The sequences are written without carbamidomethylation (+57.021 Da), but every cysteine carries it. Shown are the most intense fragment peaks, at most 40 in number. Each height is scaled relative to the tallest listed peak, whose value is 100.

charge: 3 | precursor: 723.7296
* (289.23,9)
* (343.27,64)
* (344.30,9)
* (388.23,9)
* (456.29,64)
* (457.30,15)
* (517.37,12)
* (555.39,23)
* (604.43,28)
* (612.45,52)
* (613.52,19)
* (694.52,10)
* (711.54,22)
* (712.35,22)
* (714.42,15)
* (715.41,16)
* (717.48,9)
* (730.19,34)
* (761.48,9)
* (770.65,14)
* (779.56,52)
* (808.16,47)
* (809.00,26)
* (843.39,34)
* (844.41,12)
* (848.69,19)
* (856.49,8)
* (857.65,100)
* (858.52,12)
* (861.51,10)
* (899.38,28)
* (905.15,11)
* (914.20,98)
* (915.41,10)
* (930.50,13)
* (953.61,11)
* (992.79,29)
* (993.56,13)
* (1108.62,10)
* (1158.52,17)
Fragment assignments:
343.27 → y3
456.29 → y4
555.39 → y5
612.45 → y6
711.54 → y7
388.23 → b8++
730.19 → b15++
779.56 → b16++
808.16 → b17++
857.65 → b18++
914.20 → b19++
856.49 → b9-H2O
770.65 → b16-H2O++
848.69 → b18-H2O++
953.61 → b20-H2O++
694.52 → b14++ or y7-NH3
457.30 → y4 M+1
613.52 → y6 M+1
Best candidate: ELTASTATVELAAEAVGVIPAR
Estimated probability: 90%
Alternative assignments: none close
Mods: none
Molecular formula: C94H161N25O33
Theoretical neutral mass: 2168.1689 Da
Error: -0.9 ppm
Bonds covered: 6 of 21
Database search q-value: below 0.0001
Order taken from the database: E1-T8, V9-A15, P20-R22

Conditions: The sample analysed here came from Eubacterium limosum. Conditions of this sample: strain: ATCC 8486; material: cells; medium: defined medium with 50 mM proline betaine; treatment: growth substrate proline betaine. Protein cleavage by trypsin. The instrument was Orbitrap Fusion. Fragment tolerance: 0.5 m/z.